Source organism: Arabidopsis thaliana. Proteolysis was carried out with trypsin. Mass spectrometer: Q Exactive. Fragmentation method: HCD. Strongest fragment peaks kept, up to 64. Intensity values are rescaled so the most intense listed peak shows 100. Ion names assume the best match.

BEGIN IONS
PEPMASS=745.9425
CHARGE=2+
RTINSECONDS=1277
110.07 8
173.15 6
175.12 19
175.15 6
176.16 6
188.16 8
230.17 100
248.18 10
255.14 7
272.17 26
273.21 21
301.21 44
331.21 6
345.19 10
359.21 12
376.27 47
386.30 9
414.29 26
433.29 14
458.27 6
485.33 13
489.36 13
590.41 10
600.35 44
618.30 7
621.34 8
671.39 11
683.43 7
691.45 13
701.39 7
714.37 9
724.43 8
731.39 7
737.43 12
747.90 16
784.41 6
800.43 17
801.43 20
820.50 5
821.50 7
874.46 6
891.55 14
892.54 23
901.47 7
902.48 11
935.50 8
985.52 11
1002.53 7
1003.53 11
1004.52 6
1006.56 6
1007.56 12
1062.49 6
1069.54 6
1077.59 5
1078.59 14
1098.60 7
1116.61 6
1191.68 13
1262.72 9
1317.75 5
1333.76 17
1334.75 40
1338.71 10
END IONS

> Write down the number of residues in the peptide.
It has 10 residues.

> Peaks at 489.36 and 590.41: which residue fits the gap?
Delta = 101.05; match: threonine (T) (residue mass 101.05).

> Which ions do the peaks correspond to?
376.27  y1 +K[TMT6plex]
489.36  y2 +I
590.41  y3 +T
691.45  y4 +T
820.50  y5 +E
1006.56  y7 +DA
1077.59  y8 +A
301.21  b1 +[TMT6plex]-A
414.29  b2 +L
485.33  b3 +A
600.35  b4 +D
671.39  b5 +A
800.43  b6 +E
901.47  b7 +T
1002.53  b8 +T
273.21  a1
386.30  a2
737.43  p-NH3++
230.17  cleaved tag

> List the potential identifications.
[TMT6plex]-ALADAETTIK[TMT6plex] [firm]

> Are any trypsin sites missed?
No, none.

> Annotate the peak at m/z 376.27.
The signal at m/z 376.27 corresponds to y1, namely the last residue (K), charge 1+.

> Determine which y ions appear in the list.
y1, y2, y3, y4, y5, y7 and y8.